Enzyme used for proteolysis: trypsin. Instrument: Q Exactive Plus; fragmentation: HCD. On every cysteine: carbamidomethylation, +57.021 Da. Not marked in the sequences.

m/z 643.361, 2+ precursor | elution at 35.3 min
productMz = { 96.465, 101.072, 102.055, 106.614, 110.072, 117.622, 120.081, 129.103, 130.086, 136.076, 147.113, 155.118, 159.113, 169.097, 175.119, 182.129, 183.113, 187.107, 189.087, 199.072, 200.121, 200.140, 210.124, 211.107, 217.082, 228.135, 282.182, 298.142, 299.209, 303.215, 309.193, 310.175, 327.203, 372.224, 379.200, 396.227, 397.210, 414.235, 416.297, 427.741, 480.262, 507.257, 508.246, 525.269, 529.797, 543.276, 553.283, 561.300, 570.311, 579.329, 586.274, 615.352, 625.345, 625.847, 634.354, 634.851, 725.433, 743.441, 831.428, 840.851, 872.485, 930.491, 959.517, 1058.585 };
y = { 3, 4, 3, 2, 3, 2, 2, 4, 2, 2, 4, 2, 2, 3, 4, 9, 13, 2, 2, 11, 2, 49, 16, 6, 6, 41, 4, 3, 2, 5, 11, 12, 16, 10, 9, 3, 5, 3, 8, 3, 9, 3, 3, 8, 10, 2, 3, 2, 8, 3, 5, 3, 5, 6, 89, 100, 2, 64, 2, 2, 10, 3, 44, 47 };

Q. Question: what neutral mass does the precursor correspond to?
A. The calculation (m/z − 1.00728) × 2 returns 1284.707 Da.

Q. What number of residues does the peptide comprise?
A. 11 residues long.

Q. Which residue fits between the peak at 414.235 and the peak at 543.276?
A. The match is glutamate (E): gap 129.041, residue mass 129.043.

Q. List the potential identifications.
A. QVVSEPTEIRK - very strong

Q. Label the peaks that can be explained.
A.
147.113	y1 +K
303.215	y2 +R
416.297	y3 +I
743.441	y6 +PTE
372.224	y6^2
872.485	y7 +E
959.517	y8 +S
480.262	y8^2
1058.585	y9 +V
529.797	y9^2
579.329	y10^2 +V
228.135	b2 +QV
327.203	b3 +V
414.235	b4 +S
543.276	b5 +E
570.311	b10^2
129.103	y1-H2O
130.086	y1-NH3
725.433	y6-H2O
427.741	y7-H2O^2
210.124	b2-H2O
211.107	b2-NH3
309.193	b3-H2O
310.175	b3-NH3
396.227	b4-H2O
397.210	b4-NH3
525.269	b5-H2O
561.300	b10-H2O^2
101.072	a1
200.140	a2
299.209	a3
634.354	prec-H2O^2
634.851	prec-NH3^2
159.113	internal-VS-CO
169.097	internal-VS-H2O
187.107	internal-VS
189.087	internal-SE-CO
199.072	internal-SE-H2O
217.082	internal-SE
102.055	immonium E

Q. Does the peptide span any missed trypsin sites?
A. Cleavage was missed after R10, for a total of 1.

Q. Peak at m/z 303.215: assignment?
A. At m/z 303.215: y2, corresponding to the last 2 residues (RK), charge 1+.